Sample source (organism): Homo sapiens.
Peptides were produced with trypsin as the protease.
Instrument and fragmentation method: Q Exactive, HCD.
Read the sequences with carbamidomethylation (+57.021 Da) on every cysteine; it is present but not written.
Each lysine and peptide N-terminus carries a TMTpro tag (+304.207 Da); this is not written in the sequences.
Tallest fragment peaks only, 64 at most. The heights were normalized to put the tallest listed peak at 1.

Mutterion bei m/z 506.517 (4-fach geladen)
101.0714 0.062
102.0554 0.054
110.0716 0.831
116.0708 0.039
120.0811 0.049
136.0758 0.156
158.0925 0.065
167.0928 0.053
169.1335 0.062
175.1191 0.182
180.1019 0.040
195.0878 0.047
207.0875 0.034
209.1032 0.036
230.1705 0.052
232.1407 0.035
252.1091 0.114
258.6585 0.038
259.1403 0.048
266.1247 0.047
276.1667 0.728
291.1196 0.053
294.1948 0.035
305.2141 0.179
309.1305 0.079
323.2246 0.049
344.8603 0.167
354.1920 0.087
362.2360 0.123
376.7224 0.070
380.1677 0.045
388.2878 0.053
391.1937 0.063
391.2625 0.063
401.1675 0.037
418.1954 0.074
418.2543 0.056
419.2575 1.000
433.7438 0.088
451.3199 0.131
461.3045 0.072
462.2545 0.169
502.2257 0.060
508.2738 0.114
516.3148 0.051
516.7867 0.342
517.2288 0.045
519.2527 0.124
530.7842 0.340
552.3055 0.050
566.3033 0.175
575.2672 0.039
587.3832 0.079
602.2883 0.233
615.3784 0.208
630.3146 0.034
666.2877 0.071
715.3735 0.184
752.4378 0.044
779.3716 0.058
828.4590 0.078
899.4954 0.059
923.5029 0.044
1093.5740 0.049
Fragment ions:
101.07: Q immonium
110.07: H immonium
158.09: y1-NH3+
167.09: internal GH-CO
175.12: y1+
195.09: internal GH
209.10: internal HA
252.11: internal HN
259.14: y2-NH3+
266.12: internal GHA
276.17: y2+
305.21: cleaved tag
309.13: internal HNG
354.19: b7+++
376.72: b4++
380.17: internal NGHA
391.19: y3+
391.26: a1+
419.26: b1+
433.74: b5++
462.25: b6++
502.23: y4-NH3+
516.31: b2+
519.25: y4+
530.78: b7++
566.30: b8++
587.38: a3+
602.29: y5-CH4SO+
615.38: b3+
666.29: y5+
715.37: y6-CH4SO+
752.44: b4+
779.37: y6+
828.46: y7-CH4SO+
899.50: y8-CH4SO+
923.50: b6+
1093.57: y10-CH4SO+
Proposed sequence: NPVHNGHALLM[Oxidation]QDTR
Estimated confidence: 99%
Matched intensity: 74%
Organism: Homo sapiens
Observed mass: 2022.039 Da
Order taken from the database: none